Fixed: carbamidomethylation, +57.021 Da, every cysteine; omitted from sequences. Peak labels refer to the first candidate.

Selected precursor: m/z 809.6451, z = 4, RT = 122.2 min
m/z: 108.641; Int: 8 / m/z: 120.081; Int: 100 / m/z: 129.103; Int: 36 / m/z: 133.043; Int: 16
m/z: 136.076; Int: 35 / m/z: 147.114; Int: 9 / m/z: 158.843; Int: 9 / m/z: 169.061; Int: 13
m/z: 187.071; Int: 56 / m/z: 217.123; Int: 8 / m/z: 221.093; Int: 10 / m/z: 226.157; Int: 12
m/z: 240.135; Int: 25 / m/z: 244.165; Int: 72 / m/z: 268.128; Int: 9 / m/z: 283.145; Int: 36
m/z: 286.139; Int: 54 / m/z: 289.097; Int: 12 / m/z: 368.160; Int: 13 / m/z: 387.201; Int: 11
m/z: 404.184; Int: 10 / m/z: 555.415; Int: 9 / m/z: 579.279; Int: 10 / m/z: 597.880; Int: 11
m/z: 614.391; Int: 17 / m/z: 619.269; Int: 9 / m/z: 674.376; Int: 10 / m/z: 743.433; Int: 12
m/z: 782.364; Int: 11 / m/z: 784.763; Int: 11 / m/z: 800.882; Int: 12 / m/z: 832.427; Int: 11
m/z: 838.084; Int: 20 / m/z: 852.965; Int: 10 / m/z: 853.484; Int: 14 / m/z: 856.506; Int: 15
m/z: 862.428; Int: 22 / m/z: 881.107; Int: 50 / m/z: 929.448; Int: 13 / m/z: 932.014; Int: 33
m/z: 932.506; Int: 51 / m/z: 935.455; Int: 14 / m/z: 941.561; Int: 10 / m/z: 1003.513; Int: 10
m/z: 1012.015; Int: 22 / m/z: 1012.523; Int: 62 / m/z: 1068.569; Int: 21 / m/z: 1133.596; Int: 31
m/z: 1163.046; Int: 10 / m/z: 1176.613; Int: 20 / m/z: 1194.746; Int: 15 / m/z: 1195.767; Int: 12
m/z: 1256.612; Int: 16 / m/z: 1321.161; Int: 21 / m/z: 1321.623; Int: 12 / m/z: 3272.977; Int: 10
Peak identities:
m/z 147.114: y1+ +K
m/z 244.165: y2+ +P
m/z 614.391: y6+
m/z 743.433: y7+ +E
m/z 856.506: y8+ +I
m/z 1194.746: y11+ +PIK
m/z 597.880: y11++
m/z 852.965: y16++
m/z 932.014: y18++ +GT
m/z 1012.015: y19++ +C
m/z 1068.569: y20++ +L
m/z 1176.613: y22++ +SE
m/z 1256.612: y23++ +C
m/z 838.084: y23+++
m/z 187.071: b2+ +EG
m/z 286.139: b3+ +V
m/z 129.103: y1-H2O+
m/z 226.157: y2-H2O+
m/z 1003.513: y19-NH3++
m/z 169.061: b2-H2O+
m/z 268.128: b3-H2O+
m/z 221.093: YG internal
m/z 289.097: GAC internal
m/z 368.160: FYG internal
m/z 120.081: F immonium
m/z 133.043: C(cam) immonium
m/z 136.076: Y immonium
Proposed peptides:
1) EGVFYGACSELCGTGHANMPIKIEAVSLPK (confidence 90%)
Modifications: only the fixed ones | Molecular formula: C141H223N37O44S3 | Monoisotopic mass: 3234.5512 Da | Intensity explained: 56% | Cleavages seen: 14 of 29 | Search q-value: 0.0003 | Protein: Cytochrome c oxidase subunit 2 (COX2, P00410) | Observed mass: 3234.551 Da

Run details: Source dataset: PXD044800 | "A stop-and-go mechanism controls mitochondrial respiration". Sample from Saccharomyces cerevisiae. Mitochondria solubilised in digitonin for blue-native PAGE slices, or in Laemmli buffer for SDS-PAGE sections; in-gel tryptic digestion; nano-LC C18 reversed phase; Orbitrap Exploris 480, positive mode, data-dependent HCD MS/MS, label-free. Conditions of this sample: material: mitochondria. Protein cleavage by trypsin. MS used: Orbitrap Exploris 480.